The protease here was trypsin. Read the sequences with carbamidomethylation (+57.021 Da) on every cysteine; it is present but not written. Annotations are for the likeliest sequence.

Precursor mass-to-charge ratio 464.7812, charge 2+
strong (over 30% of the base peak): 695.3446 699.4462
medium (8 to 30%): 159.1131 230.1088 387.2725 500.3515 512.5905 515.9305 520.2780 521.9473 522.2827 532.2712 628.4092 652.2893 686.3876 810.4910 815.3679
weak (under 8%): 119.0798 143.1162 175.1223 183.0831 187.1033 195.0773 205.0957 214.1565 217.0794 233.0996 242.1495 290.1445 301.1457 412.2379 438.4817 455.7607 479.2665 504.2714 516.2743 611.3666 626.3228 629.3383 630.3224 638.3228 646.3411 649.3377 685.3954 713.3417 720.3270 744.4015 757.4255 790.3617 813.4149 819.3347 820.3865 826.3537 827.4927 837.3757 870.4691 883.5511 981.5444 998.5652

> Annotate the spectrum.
{"y1": 175.1223, "y3": 387.2725, "y4": 500.3515, "y5": 628.4092, "y6": 699.4462, "y7": 827.4927, "b2": 230.1088, "b3": 301.1457, "y7-NH3": 810.4910}

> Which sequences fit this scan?
TQAQIVLR, 0.99

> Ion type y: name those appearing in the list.
y1, y3, y4, y5, y6 and y7.

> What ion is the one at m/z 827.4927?
m/z 827.4927 is y7: the last 7 residues (QAQIVLR), charge 1+.